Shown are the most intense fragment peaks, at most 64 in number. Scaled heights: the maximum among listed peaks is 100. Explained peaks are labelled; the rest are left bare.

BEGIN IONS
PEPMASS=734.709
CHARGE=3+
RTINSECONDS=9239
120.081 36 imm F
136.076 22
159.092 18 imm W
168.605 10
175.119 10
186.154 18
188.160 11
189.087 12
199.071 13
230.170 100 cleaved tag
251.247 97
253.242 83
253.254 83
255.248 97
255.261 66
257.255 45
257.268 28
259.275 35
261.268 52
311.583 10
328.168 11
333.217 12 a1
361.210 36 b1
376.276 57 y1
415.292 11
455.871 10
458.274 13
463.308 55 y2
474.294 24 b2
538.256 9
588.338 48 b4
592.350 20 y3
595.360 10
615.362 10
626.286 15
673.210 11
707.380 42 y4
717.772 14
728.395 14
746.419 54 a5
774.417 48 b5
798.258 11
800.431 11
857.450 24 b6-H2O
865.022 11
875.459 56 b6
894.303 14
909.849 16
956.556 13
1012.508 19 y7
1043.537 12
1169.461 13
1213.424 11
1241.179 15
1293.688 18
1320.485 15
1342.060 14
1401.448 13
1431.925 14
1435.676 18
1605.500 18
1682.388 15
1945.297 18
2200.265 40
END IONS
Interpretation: (+229.16)-MIGGWTVTDTGFDESK(+229.16) - 0.99
Mods: a TMT 6/10/11-plex tag on the N-terminus and a TMT 6/10/11-plex tag on K16
Elemental formula: C92[13C]8H154N20[15N]2O31S
Intensity explained: 36%
Cleavages seen: 10 of 15
Protein match: Endothelin-converting enzyme 1 (MGAL_10B028404, A0A8B6C8M8)
Measured neutral mass: 2201.105 Da

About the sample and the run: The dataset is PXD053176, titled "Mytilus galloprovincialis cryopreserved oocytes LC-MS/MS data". Sample species: Mytilus galloprovincialis. Conditions of this sample: material: oocytes; multiplexed conditions: seawater control, DMSO 1.5 M, ethylene glycol 1.5 M, each cryoprotectant with flash freezing or monitored slow freezing; fraction: 5. The protease used was trypsin. For these measurements the instrument was LTQ Orbitrap Elite.